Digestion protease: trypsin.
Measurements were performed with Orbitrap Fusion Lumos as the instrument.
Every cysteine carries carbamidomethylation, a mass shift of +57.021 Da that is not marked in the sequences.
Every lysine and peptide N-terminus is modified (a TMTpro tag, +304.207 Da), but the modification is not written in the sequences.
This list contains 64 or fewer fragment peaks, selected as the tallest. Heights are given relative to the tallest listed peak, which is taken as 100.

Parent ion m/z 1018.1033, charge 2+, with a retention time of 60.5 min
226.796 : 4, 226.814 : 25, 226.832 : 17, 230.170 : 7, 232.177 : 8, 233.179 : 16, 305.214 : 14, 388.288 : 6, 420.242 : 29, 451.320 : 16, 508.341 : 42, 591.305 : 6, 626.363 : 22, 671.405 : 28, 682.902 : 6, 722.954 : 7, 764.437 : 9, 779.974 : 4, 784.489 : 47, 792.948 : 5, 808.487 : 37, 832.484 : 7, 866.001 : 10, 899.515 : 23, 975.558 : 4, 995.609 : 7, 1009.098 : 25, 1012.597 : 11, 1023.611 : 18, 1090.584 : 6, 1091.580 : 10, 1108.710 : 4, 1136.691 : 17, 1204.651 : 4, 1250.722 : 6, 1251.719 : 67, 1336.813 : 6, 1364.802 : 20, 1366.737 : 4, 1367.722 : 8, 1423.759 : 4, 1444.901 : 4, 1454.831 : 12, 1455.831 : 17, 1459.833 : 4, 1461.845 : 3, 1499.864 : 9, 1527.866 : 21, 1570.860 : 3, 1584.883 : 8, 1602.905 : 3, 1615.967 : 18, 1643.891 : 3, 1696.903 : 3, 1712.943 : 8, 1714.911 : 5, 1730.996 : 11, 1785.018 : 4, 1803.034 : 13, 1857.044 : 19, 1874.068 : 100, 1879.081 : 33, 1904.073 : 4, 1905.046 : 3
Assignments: cleaved tag 305.214; b1 420.242; y1 451.320; y2 508.341; b3 591.305; b6++ 626.363; y3 671.405; b7++ 682.902; y7++ 722.954; b8++ 764.437; y8++ 779.974; y4 784.489; b9++ 792.948; y9++ 808.487; y5 899.515; a4 995.609; prec-H2O++ 1009.098; y6 1012.597; b4 1023.611; b5 1136.691; b6 1251.719; a7 1336.813; b7 1364.802; y7 1444.901; a8 1499.864; b8 1527.866; b9 1584.883; y9 1615.967
Proposed sequence: DGNKLDLYGK [confident]
PTMs: only the fixed ones
Theoretical neutral mass: 2034.1931 Da
Precursor mass error: -0.5 ppm
Matched intensity: 57%
Neutral mass: 2034.192 Da
Residues whose order the peaks leave open: none